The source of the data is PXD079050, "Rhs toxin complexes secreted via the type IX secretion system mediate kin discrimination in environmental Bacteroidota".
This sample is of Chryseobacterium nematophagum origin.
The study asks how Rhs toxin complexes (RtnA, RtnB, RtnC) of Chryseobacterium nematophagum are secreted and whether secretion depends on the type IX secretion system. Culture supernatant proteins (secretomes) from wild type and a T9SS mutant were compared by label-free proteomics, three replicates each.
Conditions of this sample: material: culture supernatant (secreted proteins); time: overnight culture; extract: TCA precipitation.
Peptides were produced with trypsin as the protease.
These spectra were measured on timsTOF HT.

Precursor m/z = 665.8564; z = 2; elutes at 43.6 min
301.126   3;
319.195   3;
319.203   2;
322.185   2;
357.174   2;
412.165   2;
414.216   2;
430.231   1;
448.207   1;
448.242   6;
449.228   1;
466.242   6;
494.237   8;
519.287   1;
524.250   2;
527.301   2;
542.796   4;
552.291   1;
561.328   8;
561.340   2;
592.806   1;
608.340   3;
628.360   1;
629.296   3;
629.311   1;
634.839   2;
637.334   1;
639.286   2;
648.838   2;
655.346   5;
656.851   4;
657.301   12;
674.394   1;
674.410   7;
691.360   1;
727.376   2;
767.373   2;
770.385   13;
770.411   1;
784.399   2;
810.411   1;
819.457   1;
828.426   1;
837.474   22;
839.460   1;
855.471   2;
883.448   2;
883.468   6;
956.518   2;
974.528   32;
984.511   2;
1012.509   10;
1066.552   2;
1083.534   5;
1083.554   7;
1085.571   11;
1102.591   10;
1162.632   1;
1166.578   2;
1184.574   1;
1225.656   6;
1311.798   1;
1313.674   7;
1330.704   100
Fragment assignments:
319.195,y(3) +ATK
448.242,y(4) +E
561.328,y(5) +L
674.410,y(6) +L
837.474,y(7) +Y
974.528,y(8) +H
1102.591,y(9) +Q
608.340,y(10)++ +L
357.174,b(3) +DLQ
494.237,b(4) +H
657.301,b(5) +Y
770.385,b(6) +L
883.468,b(7) +L
1012.509,b(8) +E
1083.554,b(9) +A
592.806,b(10)++ +T
430.231,y(4)-H2O
819.457,y(7)-H2O
956.518,y(8)-H2O
1085.571,y(9)-NH3
542.796,y(9)-H2O++
639.286,b(5)-H2O
1166.578,b(10)-H2O
466.242,a(4)
855.471,a(7)
984.511,a(8)
656.851,prec-H2O++
1330.704,prec
414.216,internal HYL
527.301,internal HYLL
Ranked matches:
#1 DLQHYLLEATK, confident, 99%
Calculated mass: 1329.6929 Da
Error: +4.0 ppm
Explained intensity: 81%
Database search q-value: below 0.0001